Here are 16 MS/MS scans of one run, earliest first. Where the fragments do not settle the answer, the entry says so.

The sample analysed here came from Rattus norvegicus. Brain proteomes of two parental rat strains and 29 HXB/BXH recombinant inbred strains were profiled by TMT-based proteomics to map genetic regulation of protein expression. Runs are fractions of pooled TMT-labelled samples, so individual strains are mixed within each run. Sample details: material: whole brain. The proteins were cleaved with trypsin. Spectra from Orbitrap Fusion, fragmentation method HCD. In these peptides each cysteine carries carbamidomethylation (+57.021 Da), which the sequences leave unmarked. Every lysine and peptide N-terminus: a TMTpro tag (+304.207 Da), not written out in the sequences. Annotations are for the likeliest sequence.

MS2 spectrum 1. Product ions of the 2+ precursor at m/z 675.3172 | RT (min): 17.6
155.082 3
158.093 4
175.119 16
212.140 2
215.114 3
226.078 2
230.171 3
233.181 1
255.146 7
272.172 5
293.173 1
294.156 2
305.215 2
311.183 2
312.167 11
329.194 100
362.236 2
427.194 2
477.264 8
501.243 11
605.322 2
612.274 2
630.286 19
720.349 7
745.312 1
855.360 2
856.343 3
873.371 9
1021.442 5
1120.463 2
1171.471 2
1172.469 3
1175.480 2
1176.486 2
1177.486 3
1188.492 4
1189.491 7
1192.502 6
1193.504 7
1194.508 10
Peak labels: 155.082 [internal-GP]; 158.093 [y1-NH3]; 175.119 [y1]; 255.146 [y2-NH3]; 272.172 [y2]; 305.215 [tag ion]; 311.183 [y3-H2O]; 312.167 [y3-NH3]; 329.194 [y3]; 362.236 [b1]; 427.194 [y4-NH3]; 477.264 [b2]; 501.243 [y5]; 605.322 [b3]; 612.274 [y6-H2O]; 630.286 [y6]; 720.349 [b4]; 745.312 [y7]; 855.360 [y8-H2O]; 856.343 [y8-NH3]; 873.371 [y8]; 1021.442 [b7]
Hits:
  GDQDEGDGPR | 0.99
PTMs: only the fixed ones

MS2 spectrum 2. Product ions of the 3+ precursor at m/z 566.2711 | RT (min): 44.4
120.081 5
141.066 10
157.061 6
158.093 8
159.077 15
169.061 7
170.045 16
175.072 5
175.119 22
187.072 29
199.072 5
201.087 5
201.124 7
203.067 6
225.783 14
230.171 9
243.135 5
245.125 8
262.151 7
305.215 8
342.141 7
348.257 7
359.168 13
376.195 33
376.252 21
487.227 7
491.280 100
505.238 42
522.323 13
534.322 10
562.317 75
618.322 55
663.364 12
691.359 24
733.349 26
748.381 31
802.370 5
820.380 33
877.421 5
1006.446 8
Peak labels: 158.093 [y1-NH3]; 159.077 [internal-DA-CO]; 175.072 [internal-SD-CO]; 175.119 [y1]; 187.072 [internal-DA]; 201.087 [internal-AE]; 203.067 [internal-SD]; 243.135 [internal-LE]; 245.125 [y2-NH3]; 262.151 [y2]; 305.215 [tag ion]; 348.257 [a1]; 359.168 [y3-NH3]; 376.195 [y3]; 376.252 [b1]; 487.227 [y4-H2O]; 491.280 [b2]; 505.238 [y4]; 534.322 [a3]; 562.317 [b3]; 618.322 [y5]; 663.364 [a4]; 691.359 [b4]; 733.349 [y6]; 748.381 [b5]; 802.370 [y7-H2O]; 820.380 [y7]; 877.421 [b6]; 1006.446 [y9]
Hits:
  ADAEGESDLENSR | 0.99
PTMs: only the fixed ones

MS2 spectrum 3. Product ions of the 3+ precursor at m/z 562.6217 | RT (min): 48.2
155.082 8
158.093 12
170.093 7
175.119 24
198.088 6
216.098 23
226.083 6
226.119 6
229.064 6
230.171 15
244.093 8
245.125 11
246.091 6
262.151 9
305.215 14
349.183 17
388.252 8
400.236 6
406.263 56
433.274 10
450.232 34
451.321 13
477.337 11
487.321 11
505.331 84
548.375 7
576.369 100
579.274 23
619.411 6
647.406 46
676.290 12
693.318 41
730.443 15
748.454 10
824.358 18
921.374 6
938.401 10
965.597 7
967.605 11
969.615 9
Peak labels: 158.093 [y1-NH3]; 175.119 [y1]; 198.088 [internal-TN-H2O]; 216.098 [internal-TN]; 226.083 [internal-NE-H2O]; 244.093 [internal-NE]; 245.125 [y2-NH3]; 246.091 [internal-NM]; 262.151 [y2]; 305.215 [tag ion]; 349.183 [y3]; 406.263 [b1]; 450.232 [y4]; 477.337 [a2]; 487.321 [b2-H2O]; 505.331 [b2]; 548.375 [a3]; 576.369 [b3]; 579.274 [y5]; 619.411 [a4]; 647.406 [b4]; 676.290 [y6-NH3]; 693.318 [y6]; 730.443 [b5-H2O]; 748.454 [b5]; 824.358 [y7]; 921.374 [y8-NH3]; 938.401 [y8]
Hits:
  TVAATNMNETSSR | 0.99
PTMs: only the fixed ones

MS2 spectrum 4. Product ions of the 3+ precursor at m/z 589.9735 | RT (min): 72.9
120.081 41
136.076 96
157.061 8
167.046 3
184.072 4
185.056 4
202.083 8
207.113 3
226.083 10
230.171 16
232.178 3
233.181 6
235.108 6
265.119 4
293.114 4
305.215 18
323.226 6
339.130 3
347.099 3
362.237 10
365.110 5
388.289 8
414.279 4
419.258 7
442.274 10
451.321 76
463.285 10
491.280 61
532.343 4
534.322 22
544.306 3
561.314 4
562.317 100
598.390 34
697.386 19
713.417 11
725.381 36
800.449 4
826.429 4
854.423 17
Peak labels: 120.081 [imm. F]; 136.076 [imm. Y]; 184.072 [internal-NS-H2O]; 202.083 [internal-NS]; 207.113 [internal-AY-CO]; 235.108 [internal-AY]; 265.119 [internal-YE-CO]; 293.114 [internal-YE]; 305.215 [tag ion]; 362.237 [b1]; 451.321 [y1]; 463.285 [a2]; 491.280 [b2]; 534.322 [a3]; 544.306 [b3-H2O]; 562.317 [b3]; 598.390 [y2]; 697.386 [a4]; 713.417 [y3]; 725.381 [b4]; 800.449 [y4]; 826.429 [a5]; 854.423 [b5]
Hits:
  GEAYENSDFK | 0.99
PTMs: only the fixed ones

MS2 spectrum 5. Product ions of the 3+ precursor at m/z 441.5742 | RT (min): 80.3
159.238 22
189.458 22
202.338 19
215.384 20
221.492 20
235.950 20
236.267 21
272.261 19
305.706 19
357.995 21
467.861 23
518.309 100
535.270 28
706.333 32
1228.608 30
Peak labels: 518.309 [y4]; 535.270 [b2]; 706.333 [b4]
Hits:
  DDNGVPFVR | 0.90
PTMs: only the fixed ones

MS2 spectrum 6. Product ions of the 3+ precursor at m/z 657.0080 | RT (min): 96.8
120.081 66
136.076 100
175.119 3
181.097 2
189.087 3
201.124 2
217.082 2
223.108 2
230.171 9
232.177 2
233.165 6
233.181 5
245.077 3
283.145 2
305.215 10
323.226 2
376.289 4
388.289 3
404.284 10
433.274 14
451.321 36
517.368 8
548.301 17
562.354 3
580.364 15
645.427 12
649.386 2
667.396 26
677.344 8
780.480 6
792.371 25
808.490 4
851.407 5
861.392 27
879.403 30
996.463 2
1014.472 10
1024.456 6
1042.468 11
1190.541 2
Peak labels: 120.081 [imm. F]; 136.076 [imm. Y]; 189.087 [internal-SE-CO]; 201.124 [internal-LS]; 217.082 [internal-SE]; 245.077 [internal-DE]; 305.215 [tag ion]; 433.274 [b1]; 451.321 [y1]; 548.301 [b2]; 562.354 [y2-H2O]; 580.364 [y2]; 649.386 [y3-H2O]; 667.396 [y3]; 677.344 [b3]; 780.480 [y4]; 792.371 [b4]; 851.407 [a5]; 861.392 [b5-H2O]; 879.403 [b5]; 1014.472 [a6]; 1024.456 [b6-H2O]; 1042.468 [b6]
Hits:
  QDEDSYFLSEK | 0.99
PTMs: only the fixed ones

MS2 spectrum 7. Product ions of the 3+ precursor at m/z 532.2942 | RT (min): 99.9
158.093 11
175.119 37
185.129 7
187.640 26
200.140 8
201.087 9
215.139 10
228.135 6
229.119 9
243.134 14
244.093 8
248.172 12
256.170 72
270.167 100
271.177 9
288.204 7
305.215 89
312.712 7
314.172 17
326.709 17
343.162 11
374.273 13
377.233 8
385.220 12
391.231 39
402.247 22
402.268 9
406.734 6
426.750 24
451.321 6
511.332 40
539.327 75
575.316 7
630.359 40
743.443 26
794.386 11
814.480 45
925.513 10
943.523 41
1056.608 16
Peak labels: 158.093 [y1-NH3]; 175.119 [y1]; 305.215 [tag ion]; 575.316 [y5]; 794.386 [b5]
Hits:
  ESSADILTEIGR | 0.65

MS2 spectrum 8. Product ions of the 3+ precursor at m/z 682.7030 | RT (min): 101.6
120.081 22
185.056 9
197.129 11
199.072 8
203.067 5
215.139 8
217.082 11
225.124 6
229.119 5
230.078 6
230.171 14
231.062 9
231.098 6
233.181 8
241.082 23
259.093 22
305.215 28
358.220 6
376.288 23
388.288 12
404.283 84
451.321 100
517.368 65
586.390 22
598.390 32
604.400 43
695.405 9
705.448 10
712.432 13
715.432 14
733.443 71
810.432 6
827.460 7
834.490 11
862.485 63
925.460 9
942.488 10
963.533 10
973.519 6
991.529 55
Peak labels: 120.081 [imm. F]; 199.072 [internal-SE-H2O]; 203.067 [internal-DD-CO]; 217.082 [internal-SE]; 229.119 [internal-ID]; 230.078 [internal-DN]; 231.062 [internal-DD]; 231.098 [internal-EE-CO]; 241.082 [internal-EE-H2O]; 259.093 [internal-EE]; 305.215 [tag ion]; 376.288 [a1]; 404.283 [b1]; 451.321 [y1]; 517.368 [b2]; 586.390 [b3-H2O]; 598.390 [y2]; 604.400 [b3]; 695.405 [y3-NH3]; 705.448 [a4]; 712.432 [y3]; 715.432 [b4-H2O]; 733.443 [b4]; 810.432 [y4-NH3]; 827.460 [y4]; 834.490 [a5]; 862.485 [b5]; 925.460 [y5-NH3]; 942.488 [y5]; 963.533 [a6]; 973.519 [b6-H2O]; 991.529 [b6]
Hits:
  VLSEEEIDDNFK | 0.99
PTMs: only the fixed ones

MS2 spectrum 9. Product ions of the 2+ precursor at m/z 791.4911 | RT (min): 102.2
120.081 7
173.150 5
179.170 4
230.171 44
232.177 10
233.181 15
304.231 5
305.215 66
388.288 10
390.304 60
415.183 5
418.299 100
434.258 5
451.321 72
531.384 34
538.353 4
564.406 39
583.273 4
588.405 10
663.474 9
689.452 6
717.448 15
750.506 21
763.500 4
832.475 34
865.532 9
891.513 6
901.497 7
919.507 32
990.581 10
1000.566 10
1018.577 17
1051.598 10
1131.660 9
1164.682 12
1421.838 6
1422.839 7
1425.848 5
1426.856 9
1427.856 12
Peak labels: 305.215 [tag ion]; 390.304 [a1]; 415.183 [internal-LGED]; 418.299 [b1]; 451.321 [y1]; 531.384 [b2]; 564.406 [y2]; 588.405 [b3]; 663.474 [y3]; 689.452 [a4]; 717.448 [b4]; 750.506 [y4]; 832.475 [b5]; 865.532 [y5]; 891.513 [a6]; 901.497 [b6-H2O]; 919.507 [b6]; 990.581 [a7]; 1000.566 [b7-H2O]; 1018.577 [b7]; 1051.598 [y7]; 1131.660 [b8]; 1164.682 [y8]
Hits:
  ILGEDSVLK | 0.99
PTMs: only the fixed ones

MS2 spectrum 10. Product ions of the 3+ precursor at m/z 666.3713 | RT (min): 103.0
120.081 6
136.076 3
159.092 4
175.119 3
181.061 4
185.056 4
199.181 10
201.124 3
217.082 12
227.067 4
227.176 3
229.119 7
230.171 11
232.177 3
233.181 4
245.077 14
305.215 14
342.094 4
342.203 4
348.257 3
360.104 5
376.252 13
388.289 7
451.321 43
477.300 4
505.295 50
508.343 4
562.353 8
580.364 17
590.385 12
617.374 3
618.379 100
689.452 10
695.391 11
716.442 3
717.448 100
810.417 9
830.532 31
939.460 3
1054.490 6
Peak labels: 199.181 [internal-LI-CO]; 201.124 [internal-ID-CO]; 217.082 [internal-DE-CO]; 227.067 [internal-DE-H2O]; 227.176 [internal-LI]; 229.119 [internal-ID]; 245.077 [internal-DE]; 305.215 [tag ion]; 342.094 [internal-DED-H2O]; 342.203 [internal-ELV]; 348.257 [a1]; 360.104 [internal-DED]; 376.252 [b1]; 451.321 [y1]; 477.300 [a2]; 505.295 [b2]; 562.353 [y2-H2O]; 580.364 [y2]; 590.385 [a3]; 618.379 [b3]; 689.452 [a4]; 695.391 [y3]; 717.448 [b4]; 810.417 [y4]; 830.532 [b5]; 939.460 [y5]; 1054.490 [y6]
Hits:
  AELVLIDEDDEK | 0.99
PTMs: only the fixed ones

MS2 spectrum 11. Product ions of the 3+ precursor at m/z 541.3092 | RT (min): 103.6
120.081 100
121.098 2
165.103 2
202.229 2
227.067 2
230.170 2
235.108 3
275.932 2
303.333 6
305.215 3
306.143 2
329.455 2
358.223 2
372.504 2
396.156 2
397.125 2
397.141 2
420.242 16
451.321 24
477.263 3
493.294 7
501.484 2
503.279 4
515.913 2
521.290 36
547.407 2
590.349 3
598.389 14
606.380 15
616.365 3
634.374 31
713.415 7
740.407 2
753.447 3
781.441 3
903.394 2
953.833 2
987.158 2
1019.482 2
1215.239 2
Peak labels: 120.081 [imm. F]; 305.215 [tag ion]; 420.242 [b1]; 451.321 [y1]; 493.294 [a2]; 503.279 [b2-H2O]; 521.290 [b2]; 598.389 [y2]; 606.380 [a3]; 616.365 [b3-H2O]; 634.374 [b3]; 713.415 [y3]; 753.447 [a4]; 781.441 [b4]
Hits:
  DTLFQDFK | 0.99
PTMs: only the fixed ones

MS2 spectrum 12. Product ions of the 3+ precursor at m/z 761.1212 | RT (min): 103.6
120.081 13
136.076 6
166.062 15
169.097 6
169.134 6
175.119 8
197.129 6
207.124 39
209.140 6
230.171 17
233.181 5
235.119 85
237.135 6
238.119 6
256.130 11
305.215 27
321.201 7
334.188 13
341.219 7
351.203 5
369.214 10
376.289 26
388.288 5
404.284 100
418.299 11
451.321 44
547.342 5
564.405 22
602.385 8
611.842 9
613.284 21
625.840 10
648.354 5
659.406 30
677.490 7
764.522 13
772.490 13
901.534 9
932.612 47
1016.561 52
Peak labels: 169.097 [internal-PA]; 169.134 [internal-VP-CO]; 197.129 [internal-VP]; 207.124 [internal-PH-CO]; 209.140 [internal-HV-CO]; 235.119 [internal-PH]; 237.135 [internal-HV]; 238.119 [internal-PTG-H2O]; 256.130 [internal-PTG]; 305.215 [tag ion]; 334.188 [internal-PHV]; 369.214 [internal-PTGL]; 376.289 [a1]; 404.284 [b1]; 451.321 [y1]; 564.405 [y2]; 602.385 [b3]; 613.284 [internal-PTGLED]; 625.840 [b9++]; 659.406 [b4]; 677.490 [y3]; 764.522 [y4]; 772.490 [b5]; 901.534 [b6]; 932.612 [y6]; 1016.561 [b7]
Hits:
  VPTGLEDPHVPASLLK | 0.99
PTMs: only the fixed ones

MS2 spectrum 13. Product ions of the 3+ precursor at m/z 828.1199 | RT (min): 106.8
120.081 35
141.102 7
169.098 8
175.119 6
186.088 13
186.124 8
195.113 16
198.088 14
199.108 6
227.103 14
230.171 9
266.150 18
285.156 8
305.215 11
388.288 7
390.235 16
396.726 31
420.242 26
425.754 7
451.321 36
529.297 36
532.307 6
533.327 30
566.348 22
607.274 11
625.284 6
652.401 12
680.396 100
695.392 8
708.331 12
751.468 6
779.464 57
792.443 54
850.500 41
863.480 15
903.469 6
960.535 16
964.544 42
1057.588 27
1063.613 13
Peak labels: 120.081 [imm. F]; 141.102 [internal-PA-CO]; 169.098 [internal-PA]; 186.088 [internal-AN]; 195.113 [internal-PP]; 199.108 [internal-PE-CO]; 227.103 [internal-PE]; 266.150 [internal-PPA]; 285.156 [internal-VAN]; 305.215 [tag ion]; 396.726 [y4++]; 420.242 [b1]; 451.321 [y1]; 529.297 [y7++]; 533.327 [b2]; 566.348 [y2]; 607.274 [internal-PPAPED]; 652.401 [a3]; 680.396 [b3]; 695.392 [y3]; 751.468 [a4]; 779.464 [b4]; 792.443 [y4]; 850.500 [b5]; 863.480 [y5]; 960.535 [y6]; 964.544 [b6]; 1057.588 [y7]; 1063.613 [b7]
Hits:
  DLFVANVQSFPPAPEDK | 0.99
PTMs: only the fixed ones

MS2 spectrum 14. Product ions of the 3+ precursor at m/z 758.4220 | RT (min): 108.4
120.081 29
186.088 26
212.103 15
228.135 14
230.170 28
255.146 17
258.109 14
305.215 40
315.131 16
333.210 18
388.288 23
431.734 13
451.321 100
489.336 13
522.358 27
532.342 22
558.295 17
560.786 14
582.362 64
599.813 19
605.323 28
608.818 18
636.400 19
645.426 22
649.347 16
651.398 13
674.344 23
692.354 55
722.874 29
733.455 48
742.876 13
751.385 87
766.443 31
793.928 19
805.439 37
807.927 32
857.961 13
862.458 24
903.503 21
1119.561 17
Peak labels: 120.081 [imm. F]; 305.215 [tag ion]; 315.131 [internal-GQE]; 451.321 [y1]; 582.362 [y2]; 605.323 [b3]; 674.344 [b4-H2O]; 692.354 [b4]; 805.439 [b5]; 862.458 [b6]; 1119.561 [b8]
Hits:
  GQDSLGQEVLFNVMK | 0.99
PTMs: only the fixed ones

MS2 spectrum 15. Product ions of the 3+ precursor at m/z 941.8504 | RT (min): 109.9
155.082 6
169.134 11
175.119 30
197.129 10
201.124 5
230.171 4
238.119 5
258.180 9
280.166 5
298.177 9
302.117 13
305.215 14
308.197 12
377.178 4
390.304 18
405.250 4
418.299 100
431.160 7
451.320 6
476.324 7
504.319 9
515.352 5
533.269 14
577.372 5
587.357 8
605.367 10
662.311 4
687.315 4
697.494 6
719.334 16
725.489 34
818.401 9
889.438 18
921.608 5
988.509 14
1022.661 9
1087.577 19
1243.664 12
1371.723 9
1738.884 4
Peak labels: 155.082 [internal-PG]; 169.134 [internal-PV-CO]; 175.119 [y1]; 197.129 [internal-PV]; 201.124 [internal-VT]; 280.166 [internal-PVT-H2O]; 298.177 [internal-PVT]; 302.117 [internal-PGM(ox)]; 305.215 [tag ion]; 308.197 [internal-PPL]; 377.178 [y3]; 390.304 [a1]; 405.250 [internal-PPLP]; 418.299 [b1]; 431.160 [internal-PGM(ox)E]; 504.319 [internal-PPLPV]; 515.352 [b2]; 533.269 [y5]; 605.367 [internal-PPLPVT]; 662.311 [y6]; 697.494 [a4]; 719.334 [y7]; 725.489 [b4]; 818.401 [y8]; 889.438 [y9]; 921.608 [b6]; 988.509 [y10]; 1022.661 [b7]; 1087.577 [y11]; 1243.664 [y13]; 1371.723 [y15]
Hits:
  LPPLPVTPGM(ox)EGAGVVVAVGEGVSDR | 0.98
PTMs: oxidation on M10

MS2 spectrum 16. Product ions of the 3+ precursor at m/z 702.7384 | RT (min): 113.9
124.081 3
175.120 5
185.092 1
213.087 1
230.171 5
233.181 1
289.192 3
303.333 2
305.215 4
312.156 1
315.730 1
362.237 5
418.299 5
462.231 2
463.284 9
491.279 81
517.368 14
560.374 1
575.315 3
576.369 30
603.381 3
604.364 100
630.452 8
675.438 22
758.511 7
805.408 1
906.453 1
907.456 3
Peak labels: 175.120 [y1]; 305.215 [tag ion]; 418.299 [b1]; 462.231 [y4]; 517.368 [b2]; 575.315 [y5]; 630.452 [b3]; 758.511 [b4]; 805.408 [y7]; 906.453 [y8]
Hits:
  LVLQVETLTTELSAER | 0.90
PTMs: only the fixed ones